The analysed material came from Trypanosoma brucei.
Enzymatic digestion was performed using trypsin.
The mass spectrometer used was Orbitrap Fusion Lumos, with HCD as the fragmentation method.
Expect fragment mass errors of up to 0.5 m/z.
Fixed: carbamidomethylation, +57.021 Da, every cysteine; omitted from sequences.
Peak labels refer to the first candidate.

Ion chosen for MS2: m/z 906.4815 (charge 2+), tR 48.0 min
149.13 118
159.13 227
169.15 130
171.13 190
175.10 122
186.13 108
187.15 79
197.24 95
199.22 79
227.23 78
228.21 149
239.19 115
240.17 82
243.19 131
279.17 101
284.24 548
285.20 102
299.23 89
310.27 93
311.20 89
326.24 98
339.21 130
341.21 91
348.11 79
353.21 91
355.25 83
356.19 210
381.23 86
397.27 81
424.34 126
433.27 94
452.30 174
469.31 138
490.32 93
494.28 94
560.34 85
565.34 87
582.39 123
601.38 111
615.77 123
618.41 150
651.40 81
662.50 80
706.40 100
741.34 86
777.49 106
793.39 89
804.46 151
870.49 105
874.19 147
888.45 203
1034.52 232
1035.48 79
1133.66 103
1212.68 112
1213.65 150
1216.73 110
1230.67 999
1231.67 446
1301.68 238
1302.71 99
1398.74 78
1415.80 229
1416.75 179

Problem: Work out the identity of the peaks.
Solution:
ion	m/z
y4	490.32
y5 +Q	618.41
y7 +GE	804.46
y9 +ET	1034.52
y10 +V	1133.66
y11 +P	1230.67
y11²⁺	615.77
y12 +A	1301.68
y13 +N	1415.80
b2 +GL	171.13
b3 +L	284.24
b4 +I	397.27
b6 +NA	582.39
y5-NH3	601.38
y8-NH3	888.45
y11-H2O	1212.68
y11-NH3	1213.65
y13-NH3	1398.74
b5-NH3	494.28
b6-NH3	565.34
b7-NH3	662.50
y12²⁺ or a7	651.40
y9 iso1	1035.48
y11 iso1	1231.67
y12 iso1	1302.71
y13 iso1	1416.75

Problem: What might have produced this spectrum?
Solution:
* GLLINAPVETGEQQNTK, 99%